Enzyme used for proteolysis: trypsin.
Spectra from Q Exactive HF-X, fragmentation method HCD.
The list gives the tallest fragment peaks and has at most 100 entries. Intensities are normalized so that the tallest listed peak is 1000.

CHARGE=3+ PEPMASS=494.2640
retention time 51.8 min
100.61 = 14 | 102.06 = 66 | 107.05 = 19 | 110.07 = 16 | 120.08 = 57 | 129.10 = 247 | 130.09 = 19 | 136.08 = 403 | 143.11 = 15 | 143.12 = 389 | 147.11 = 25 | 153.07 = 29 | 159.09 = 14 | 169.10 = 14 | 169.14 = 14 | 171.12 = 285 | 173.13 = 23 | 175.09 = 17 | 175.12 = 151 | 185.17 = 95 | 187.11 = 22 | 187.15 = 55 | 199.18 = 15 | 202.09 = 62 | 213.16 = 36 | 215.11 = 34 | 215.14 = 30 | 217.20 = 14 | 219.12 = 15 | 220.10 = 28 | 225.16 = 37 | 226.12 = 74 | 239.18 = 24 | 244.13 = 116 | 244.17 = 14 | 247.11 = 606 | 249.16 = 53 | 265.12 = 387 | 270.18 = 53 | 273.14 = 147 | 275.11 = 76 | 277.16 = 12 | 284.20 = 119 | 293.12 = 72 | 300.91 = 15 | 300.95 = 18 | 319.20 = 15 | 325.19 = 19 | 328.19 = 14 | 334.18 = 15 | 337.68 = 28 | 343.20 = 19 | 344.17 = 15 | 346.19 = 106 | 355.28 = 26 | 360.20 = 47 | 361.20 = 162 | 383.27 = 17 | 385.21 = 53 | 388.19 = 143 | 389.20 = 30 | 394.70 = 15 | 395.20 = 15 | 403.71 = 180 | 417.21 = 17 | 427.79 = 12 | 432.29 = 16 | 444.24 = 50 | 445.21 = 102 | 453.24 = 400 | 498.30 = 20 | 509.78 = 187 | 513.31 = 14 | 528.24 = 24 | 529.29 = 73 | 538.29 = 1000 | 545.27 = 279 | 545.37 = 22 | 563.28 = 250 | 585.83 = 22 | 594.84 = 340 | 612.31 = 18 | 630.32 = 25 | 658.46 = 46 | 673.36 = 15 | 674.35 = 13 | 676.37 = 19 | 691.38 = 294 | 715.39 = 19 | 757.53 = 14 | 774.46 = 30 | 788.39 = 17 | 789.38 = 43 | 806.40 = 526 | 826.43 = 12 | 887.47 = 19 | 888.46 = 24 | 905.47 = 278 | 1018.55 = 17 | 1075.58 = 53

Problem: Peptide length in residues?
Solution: The peptide is 11 residues long.

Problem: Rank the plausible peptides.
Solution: EYLGLVDKW(ox)WR - good, 90%

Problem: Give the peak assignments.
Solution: 538.29 [y8++] | 806.40 [y5] | 136.08 [Y immonium] | 453.24 [y6++] | 143.12 [LG-CO internal] | 265.12 [a2] | 594.84 [y9++] | 691.38 [y4] | 171.12 [LG internal] | 545.27 [y3-H2O] | 905.47 [y6] | 563.28 [y3] | 509.78 [y7++] | 403.71 [y5++] | 361.20 [y2] | 175.12 [y1] | 388.19 [b3-H2O] | 284.20 [LGL internal] | 244.13 [DK internal] | 346.19 [y4++] | 445.21 [b4-H2O] | 185.17 [LV-CO internal] | 275.11 [b2-H2O] | 529.29 [y8-H2O++] | 293.12 [b2] | 102.06 [a1] | 249.16 [YL-CO internal] | 270.18 [GLV internal] | 1075.58 [y8] | 385.21 [GLVD internal] | 444.24 [y6-H2O++] | 789.38 [y5-NH3] | 213.16 [LV internal] | 215.11 [VD internal] | 337.68 [y4-NH3++] | 187.11 [VD-CO internal] | 585.83 [y9-H2O++] | 676.37 [y10++] | 887.47 [y6-H2O] | 343.20 [VDK internal] | 788.39 [y5-H2O] | 1018.55 [y7] | 383.27 [LGLV internal] | 334.18 [YLG internal] | 394.70 [y5-H2O++] | 673.36 [y4-H2O] | 395.20 [y5-NH3++] | 159.09 [W immonium] | 328.19 [LVD internal] | 674.35 [y4-NH3] | 277.16 [YL internal]

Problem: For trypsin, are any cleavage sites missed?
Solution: Cleavage did not occur after K8; the total is 1.

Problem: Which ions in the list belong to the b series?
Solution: b2.